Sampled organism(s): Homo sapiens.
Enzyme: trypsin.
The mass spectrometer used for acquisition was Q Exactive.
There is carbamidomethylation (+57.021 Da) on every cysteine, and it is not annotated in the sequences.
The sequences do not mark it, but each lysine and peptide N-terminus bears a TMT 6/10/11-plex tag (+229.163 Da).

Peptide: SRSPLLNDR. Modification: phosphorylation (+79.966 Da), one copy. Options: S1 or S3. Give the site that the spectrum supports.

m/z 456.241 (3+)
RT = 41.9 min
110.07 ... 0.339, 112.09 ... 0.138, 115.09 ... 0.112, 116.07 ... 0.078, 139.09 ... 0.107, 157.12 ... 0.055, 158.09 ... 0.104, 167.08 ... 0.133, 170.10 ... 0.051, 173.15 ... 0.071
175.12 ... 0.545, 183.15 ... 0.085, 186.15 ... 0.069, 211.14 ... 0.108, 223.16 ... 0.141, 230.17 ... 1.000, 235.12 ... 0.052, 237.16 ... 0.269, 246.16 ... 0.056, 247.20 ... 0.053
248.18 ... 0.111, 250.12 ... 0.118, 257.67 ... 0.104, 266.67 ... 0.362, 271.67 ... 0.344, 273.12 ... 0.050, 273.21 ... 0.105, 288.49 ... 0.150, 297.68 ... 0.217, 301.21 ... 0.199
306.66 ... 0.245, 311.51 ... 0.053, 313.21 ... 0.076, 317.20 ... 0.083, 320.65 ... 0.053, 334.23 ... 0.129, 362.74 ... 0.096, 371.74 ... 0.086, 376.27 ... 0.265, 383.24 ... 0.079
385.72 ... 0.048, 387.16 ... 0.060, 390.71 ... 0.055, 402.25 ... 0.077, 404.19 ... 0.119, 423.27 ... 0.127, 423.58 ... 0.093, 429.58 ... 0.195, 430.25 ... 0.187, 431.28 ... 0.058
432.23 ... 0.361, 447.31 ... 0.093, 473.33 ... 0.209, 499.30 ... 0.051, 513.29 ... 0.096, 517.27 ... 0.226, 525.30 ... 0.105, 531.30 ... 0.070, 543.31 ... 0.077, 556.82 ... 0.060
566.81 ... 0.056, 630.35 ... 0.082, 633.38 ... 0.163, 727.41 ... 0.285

The site of modification is S3; the peptide is SRS(+79.97)PLLNDR. Judged by b2++ at 237.16 and b1+ at 317.20, the fit is to S3 and not to S1.

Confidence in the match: 98%
Assignments:
y1+ +R 175.12
y3+ +ND 404.19
y4+ +L 517.27
y5+ +L 630.35
y6+ +P 727.41
b1+ +S 317.20
b2++ +R 237.16
b3++ +S(+79.97) 320.65
y1-NH3+ 158.09
y2-NH3+ 273.12
y3-NH3+ 387.16
b3-H3PO4++ 271.67
prec-H3PO4+++ 423.58
R-NH3 immonium 112.09
whole tag 230.17